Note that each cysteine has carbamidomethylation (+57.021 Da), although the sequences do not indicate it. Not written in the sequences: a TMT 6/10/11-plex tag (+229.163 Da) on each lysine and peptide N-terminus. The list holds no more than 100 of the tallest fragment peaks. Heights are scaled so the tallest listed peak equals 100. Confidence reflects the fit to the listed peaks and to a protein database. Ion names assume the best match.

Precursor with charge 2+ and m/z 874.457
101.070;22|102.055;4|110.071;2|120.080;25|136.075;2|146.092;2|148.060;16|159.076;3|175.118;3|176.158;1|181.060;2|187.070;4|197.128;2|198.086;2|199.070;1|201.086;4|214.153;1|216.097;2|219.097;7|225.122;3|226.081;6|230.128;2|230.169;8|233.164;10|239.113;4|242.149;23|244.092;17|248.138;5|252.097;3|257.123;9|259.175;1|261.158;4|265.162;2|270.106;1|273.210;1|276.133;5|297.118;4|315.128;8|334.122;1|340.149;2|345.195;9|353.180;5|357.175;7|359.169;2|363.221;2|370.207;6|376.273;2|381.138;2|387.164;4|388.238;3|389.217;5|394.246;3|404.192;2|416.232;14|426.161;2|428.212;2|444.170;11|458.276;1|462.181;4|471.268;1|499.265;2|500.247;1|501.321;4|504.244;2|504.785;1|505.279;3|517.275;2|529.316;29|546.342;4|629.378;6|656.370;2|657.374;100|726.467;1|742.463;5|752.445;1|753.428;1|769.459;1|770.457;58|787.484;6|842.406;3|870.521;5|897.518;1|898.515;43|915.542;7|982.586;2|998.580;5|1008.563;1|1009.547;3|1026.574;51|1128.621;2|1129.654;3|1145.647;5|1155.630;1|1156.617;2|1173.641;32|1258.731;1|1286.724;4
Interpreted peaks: 657.374 [b4] | 770.457 [b5] | 1026.574 [b7] | 898.515 [b6] | 1173.641 [b8] | 529.316 [b3] | 120.080 [imm(F)] | 242.149 [int. LQ] | 101.070 [imm(Q)] | 244.092 [int. QD] | 148.060 [y1] | 416.232 [b2] | 444.170 [y4-H2O] | 233.164 [int. FI-CO] | 257.123 [int. QQ] | 345.195 [b1] | 315.128 [int. QDA] | 230.169 [tag ion] | 357.175 [int. IQD] | 219.097 [y2] | 629.378 [a4] | 370.207 [int. QLQ] | 870.521 [a6] | 1145.647 [a8] | 998.580 [a7] | 276.133 [int. QF] | 742.463 [a5] | 389.217 [int. QFI] | 248.138 [int. QF-CO] | 261.158 [int. FI] | 102.055 [imm(E)] | 501.321 [a3] | 462.181 [y4] | 187.070 [int. DA] | 1286.724 [b9] | 201.086 [y2-H2O] | 159.076 [int. DA-CO] | 1009.547 [b7-NH3] | 388.238 [a2] | 1156.617 [b8-NH3] | 504.244 [int. FIQD] | 404.192 [int. QQF] | 216.097 [int. QD-CO] | 517.275 [int. LQQF] | 428.212 [int. IQDA] | 753.428 [b5-NH3] | 334.122 [y3] | 752.445 [b5-H2O] | 214.153 [int. LQ-CO] | 1155.630 [b8-H2O] | 1008.563 [b7-H2O] | 1258.731 [a9]
Peptide call: DALQLQQFIQDAE [very strong]
Elemental formula: C74[13C]4H123N18[15N]O26; Backbone bonds with an ion: 12 of 12; Source protein: Spectrin beta chain (NEMVEDRAFT_v1g165235, A7S1C0); Position in protein: 1253-1265; Specificity: one end was not made by the enzyme

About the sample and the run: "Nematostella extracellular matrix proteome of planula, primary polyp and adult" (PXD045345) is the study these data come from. The sample comes from Nematostella vectensis. Conditions of this sample: material: decellularized mesoglea (extracellular matrix). The proteins had been digested by trypsin. The spectra were recorded on Q Exactive.